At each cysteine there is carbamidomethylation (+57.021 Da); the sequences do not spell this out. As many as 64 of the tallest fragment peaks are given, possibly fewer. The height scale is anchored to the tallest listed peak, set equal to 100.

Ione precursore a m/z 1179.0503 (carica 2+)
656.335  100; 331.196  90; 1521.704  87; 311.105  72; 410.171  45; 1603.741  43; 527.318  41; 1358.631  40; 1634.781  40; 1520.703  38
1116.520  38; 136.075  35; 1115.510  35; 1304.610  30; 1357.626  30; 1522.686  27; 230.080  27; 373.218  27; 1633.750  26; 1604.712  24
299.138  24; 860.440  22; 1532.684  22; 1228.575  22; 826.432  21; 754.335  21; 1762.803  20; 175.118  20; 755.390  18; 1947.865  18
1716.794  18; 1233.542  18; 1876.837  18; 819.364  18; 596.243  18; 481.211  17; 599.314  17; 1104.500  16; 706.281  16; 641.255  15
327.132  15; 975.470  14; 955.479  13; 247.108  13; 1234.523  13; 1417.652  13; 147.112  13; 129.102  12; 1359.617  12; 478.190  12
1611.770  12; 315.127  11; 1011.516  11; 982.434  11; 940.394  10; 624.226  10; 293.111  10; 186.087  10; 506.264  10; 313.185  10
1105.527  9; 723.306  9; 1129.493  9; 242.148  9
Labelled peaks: y1-H2O = 129.102, imm. Y = 136.075, y1 = 147.112, a2 = 299.138, y3-H2O = 313.185, int(EGQ) = 315.127, b2 = 327.132, y3 = 331.196, int(YEGQ) = 478.190, y5 = 527.318, b5-NH3 = 624.226, b5 = 641.255, b6 = 754.335, y8 = 860.440, b8 = 940.394, y9 = 975.470, y10 = 1104.500, y11 = 1233.542, y12 = 1304.610, y13 = 1417.652, y14 = 1532.684, y15 = 1603.741, y16 = 1716.794
Candidate sequences:
* YYEGQIADLAEEDGFEPVPSK (prob. 0.99)
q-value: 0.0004; Protein: RNA cytidine acetyltransferase (AXG93_4324s1040, A0A176VZV0); Taxon: Marchantia polymorpha; Precursor neutral mass: 2356.086 Da

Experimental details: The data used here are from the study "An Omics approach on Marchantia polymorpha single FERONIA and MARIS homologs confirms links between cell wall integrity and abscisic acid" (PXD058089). The sample material stems from Marchantia polymorpha. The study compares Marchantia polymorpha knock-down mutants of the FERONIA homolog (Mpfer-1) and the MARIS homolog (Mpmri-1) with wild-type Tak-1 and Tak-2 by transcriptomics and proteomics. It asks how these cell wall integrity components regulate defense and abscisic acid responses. Experimental condition: run type: fraction series; material: thallus with rhizoids; pooled conditions: Tak-1, Tak-2, Mpfer-1, Mpmri-1; extract: strong cation exchange fractionation; fraction: SCX fraction 6. Digestion: trypsin. Fragmentation: HCD; instrument: Q Exactive Plus.